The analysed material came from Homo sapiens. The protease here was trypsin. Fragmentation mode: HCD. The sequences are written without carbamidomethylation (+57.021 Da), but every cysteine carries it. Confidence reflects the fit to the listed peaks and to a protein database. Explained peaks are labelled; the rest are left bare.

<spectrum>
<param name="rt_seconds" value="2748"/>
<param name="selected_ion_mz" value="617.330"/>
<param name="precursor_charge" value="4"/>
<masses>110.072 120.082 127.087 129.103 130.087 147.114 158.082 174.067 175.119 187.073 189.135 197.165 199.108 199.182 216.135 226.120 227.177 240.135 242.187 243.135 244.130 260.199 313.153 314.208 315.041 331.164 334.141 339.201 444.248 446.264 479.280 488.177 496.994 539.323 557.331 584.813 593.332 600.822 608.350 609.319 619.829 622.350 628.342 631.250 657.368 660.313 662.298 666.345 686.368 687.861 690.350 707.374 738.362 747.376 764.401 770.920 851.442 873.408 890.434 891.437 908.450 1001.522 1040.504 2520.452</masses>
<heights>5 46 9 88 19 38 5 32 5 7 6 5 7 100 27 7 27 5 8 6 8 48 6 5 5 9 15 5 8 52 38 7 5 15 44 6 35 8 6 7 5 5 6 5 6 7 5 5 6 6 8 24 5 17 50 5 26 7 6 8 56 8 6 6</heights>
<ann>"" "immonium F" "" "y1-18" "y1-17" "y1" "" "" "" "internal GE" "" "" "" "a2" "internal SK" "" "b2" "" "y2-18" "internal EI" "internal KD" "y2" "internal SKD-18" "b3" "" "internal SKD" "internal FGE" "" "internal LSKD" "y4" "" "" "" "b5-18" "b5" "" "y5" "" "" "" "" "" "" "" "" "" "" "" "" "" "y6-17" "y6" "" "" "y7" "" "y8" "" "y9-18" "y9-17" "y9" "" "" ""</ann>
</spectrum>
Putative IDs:
1) LLSKDWKDKLLAM[Oxidation]GSGNFGEIK [90%]
Chemical formula: C111H180N28O33S
Monoisotopic mass: 2465.2988 Da
Residues the ladder does not order: K4-D5, W6-M13, G19-E20